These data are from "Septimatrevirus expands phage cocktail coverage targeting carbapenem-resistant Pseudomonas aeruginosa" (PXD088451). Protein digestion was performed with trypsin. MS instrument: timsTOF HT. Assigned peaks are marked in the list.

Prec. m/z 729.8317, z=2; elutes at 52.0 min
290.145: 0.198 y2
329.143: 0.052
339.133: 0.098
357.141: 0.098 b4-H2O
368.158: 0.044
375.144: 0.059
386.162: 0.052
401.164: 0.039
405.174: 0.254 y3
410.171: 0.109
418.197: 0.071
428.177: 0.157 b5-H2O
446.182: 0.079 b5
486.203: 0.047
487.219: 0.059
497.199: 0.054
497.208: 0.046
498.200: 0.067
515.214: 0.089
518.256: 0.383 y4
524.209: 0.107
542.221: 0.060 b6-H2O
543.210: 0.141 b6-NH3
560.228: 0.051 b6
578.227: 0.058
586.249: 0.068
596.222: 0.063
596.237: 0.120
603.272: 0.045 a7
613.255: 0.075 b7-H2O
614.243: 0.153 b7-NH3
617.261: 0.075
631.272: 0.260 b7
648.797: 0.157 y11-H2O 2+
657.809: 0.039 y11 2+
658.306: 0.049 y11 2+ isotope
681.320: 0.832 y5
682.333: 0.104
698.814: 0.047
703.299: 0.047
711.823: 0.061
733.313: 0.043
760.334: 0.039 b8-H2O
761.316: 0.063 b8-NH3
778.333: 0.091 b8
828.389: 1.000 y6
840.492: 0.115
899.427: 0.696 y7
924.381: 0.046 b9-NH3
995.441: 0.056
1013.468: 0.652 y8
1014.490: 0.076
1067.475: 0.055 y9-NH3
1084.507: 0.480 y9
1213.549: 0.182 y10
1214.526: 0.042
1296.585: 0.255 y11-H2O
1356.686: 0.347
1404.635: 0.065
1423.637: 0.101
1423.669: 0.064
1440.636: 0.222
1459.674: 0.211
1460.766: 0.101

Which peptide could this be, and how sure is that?
GSTEANAFYIDDR
Certainty: 99%

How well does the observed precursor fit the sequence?
The theoretical m/z is 729.8284, which gives an error of +4.5 ppm.

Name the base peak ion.
At m/z 828.389 the ion is y6, which denotes the last 6 residues (FYIDDR), charge 1+.

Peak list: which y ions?
y2, y3, y4, y5, y6, y7, y8, y9, y10 and y11.